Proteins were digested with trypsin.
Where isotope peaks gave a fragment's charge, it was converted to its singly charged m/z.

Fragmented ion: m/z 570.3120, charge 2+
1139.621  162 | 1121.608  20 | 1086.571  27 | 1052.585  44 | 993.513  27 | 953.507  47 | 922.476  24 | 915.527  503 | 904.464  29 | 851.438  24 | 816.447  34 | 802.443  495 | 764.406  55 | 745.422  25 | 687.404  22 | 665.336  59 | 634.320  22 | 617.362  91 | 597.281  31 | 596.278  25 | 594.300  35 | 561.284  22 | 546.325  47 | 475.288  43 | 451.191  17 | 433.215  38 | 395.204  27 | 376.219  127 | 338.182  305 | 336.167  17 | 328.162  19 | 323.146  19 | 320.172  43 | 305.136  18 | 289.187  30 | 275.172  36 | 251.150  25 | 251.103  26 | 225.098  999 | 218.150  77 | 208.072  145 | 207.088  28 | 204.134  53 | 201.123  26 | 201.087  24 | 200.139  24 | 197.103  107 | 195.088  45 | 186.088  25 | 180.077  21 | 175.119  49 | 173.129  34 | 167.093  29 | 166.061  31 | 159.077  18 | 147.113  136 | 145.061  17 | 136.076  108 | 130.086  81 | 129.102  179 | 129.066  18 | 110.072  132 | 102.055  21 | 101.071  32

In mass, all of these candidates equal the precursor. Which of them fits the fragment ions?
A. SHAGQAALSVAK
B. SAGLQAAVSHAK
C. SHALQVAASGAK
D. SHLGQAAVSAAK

Option D, SHLGQAAVSAAK. b and y ions matched in the spectrum: 7 for A, 6 for B, 8 for C and 20 for D.

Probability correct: 99%
Fragment annotation: Imm-Q 101.071 | Imm-H 110.072 | y_1-H2O 129.102 | y_1-NH3 130.086 | y_1 147.113 | int(SA) 159.077 | int(GQ) 186.088 | a_2 197.103 | y_2-H2O 200.139 | y_2-NH3 201.123 | b_2-H2O 207.088 | y_2 218.150 | b_2 225.098 | int(HL) 251.150 | y_3 289.187 | b_3-H2O 320.172 | int(GQAA) 328.162 | b_3 338.182 | y_4 376.219 | b_4 395.204 | y_5 475.288 | y_6 546.325 | b_6 594.300 | y_7 617.362 | b_7 665.336 | y_8 745.422 | b_8 764.406 | y_9 802.443 | b_9 851.438 | b_10-H2O 904.464 | y_10 915.527 | b_10 922.476 | b_11 993.513 | y_11 1052.585 | prec 1139.621